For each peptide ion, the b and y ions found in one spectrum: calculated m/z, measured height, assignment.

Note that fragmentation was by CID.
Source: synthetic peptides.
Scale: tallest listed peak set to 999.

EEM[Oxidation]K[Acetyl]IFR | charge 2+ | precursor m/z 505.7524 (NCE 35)
175.119 240 y1+
259.092 20 b2+
288.620 10 b4++
322.187 999 y2+
345.162 20 b5++
376.710 270 y5++
406.128 50 b3+
435.271 330 y3+
441.231 40 y6++
576.233 40 b4+
605.377 160 y4+
689.317 30 b5+
752.412 50 y5+
836.386 40 b6+

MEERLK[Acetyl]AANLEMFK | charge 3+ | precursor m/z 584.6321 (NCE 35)
261.090 180 b2+
273.621 10 b4++
294.181 40 y2+
330.163 10 b5++
390.133 30 b3+
391.199 50 y6++
415.215 519 b6++
425.222 90 y3+
426.718 80 y7++
450.734 340 b7++
462.236 70 y8++
486.253 200 b8++
543.274 130 b9++
546.234 60 b4+
547.289 110 y9++
554.264 250 y4+
599.816 200 b10++
603.831 50 y10++
659.318 80 b5+
664.337 110 b11++
667.348 200 y5+
681.882 160 y11++
729.858 40 b12++
746.403 999 y12++
781.391 450 y6+
803.392 110 b13++
810.924 919 y13++
829.424 110 b6+
852.428 320 y7+
900.461 90 b7+
923.466 599 y8+
971.498 50 b8+
1085.541 20 b9+
1093.571 20 y9+

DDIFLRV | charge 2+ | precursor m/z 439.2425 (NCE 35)
231.061 140 b2+
274.187 140 y2+
324.216 150 y5++
344.145 430 b3+
380.703 310 b6++
381.729 140 y6++
387.271 280 y3+
491.214 150 b4+
534.340 999 y4+
604.298 80 b5+
647.424 250 y5+
760.399 200 b6+

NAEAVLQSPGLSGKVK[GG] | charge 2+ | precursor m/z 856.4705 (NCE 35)
261.156 70 y1+
315.130 40 b3+
360.224 90 y2+
386.167 110 b4+
450.269 20 y8++
485.235 180 b5+
488.319 30 y3+
545.341 140 y4+
598.320 140 b6+
614.356 30 y11++
632.373 250 y5+
663.891 30 y12++
699.409 50 y13++
726.378 100 b7+
745.457 60 y6+
763.930 60 y14++
799.449 180 y15++
802.478 100 y7+
813.410 220 b8+
899.531 999 y8+
967.484 20 b10+
986.563 779 y9+
1080.568 80 b11+
1114.621 230 y10+
1167.600 50 b12+
1227.706 440 y11+
1326.774 100 y12+
1352.717 50 b14+
1397.811 50 y13+
1451.785 190 b15+

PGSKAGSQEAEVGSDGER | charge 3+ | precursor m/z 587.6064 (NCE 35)
242.114 10 b3+
357.182 20 b8++
360.170 40 y7++
361.183 110 y3+
370.208 40 b4+
421.704 100 b9++
441.246 30 b5+
457.222 170 b10++
460.209 20 y9++
476.210 70 y4+
498.267 50 b6+
521.744 559 b11++
563.242 260 y5+
571.278 410 b12++
599.789 50 b13++
620.263 999 y6+
643.305 30 b14++
696.305 20 y14++
700.818 110 b15++
713.358 40 b8+
719.332 420 y7+
793.850 30 b17++
803.869 40 y16++
832.380 70 y17++
842.400 60 b9+
848.374 210 y8+
913.437 50 b10+
919.412 80 y9+
1042.480 60 b11+
1048.454 10 y10+

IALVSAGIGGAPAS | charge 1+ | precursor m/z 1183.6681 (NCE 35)
572.304 20 y7+
612.372 50 b7+
629.325 60 y8+
700.362 30 y9+
725.456 110 b8+
782.477 40 b9+
787.394 70 y10+
839.499 120 b10+
886.463 10 y11+
910.536 999 b11+
999.547 20 y12+
1007.588 20 b12+
1078.625 150 b13+

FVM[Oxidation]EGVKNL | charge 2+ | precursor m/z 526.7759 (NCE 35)
237.158 10 y4++
246.145 230 y2+
247.144 320 b2+
330.190 30 y6++
374.240 619 y3+
394.180 310 b3+
404.207 509 b7++
453.242 140 y8++
461.229 460 b8++
473.308 230 y4+
530.330 30 y5+
580.244 140 b5+
659.372 350 y6+
679.312 789 b6+
806.408 999 y7+
807.407 679 b7+
905.476 40 y8+
921.450 250 b8+

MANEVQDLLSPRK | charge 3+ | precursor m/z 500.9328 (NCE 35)
203.085 50 b2+
244.153 20 y4++
317.128 10 b3+
357.237 20 y6++
400.267 10 y3+
446.170 20 b4+
478.780 30 y8++
487.299 40 y4+
528.314 80 y9++
592.835 70 y10++
600.383 20 y5+
649.857 999 y11++
677.843 10 b12++
685.375 689 y12++
788.324 10 b7+

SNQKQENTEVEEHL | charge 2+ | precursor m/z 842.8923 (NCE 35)
269.161 130 y2+
330.141 90 b3+
398.203 100 y3+
458.236 60 b4+
527.246 290 y4+
586.294 210 b5+
626.314 320 y5+
678.326 210 y11++
708.815 20 b12++
715.337 180 b6+
742.355 160 y12++
755.357 170 y6+
777.345 999 b13++
799.376 110 y13++
829.380 70 b7+
856.405 180 y7+
930.428 60 b8+
970.448 310 y8+
1059.470 110 b9+
1099.490 450 y9+
1158.539 250 b10+
1227.549 400 y10+
1287.581 110 b11+
1355.644 130 y11+
1416.624 270 b12+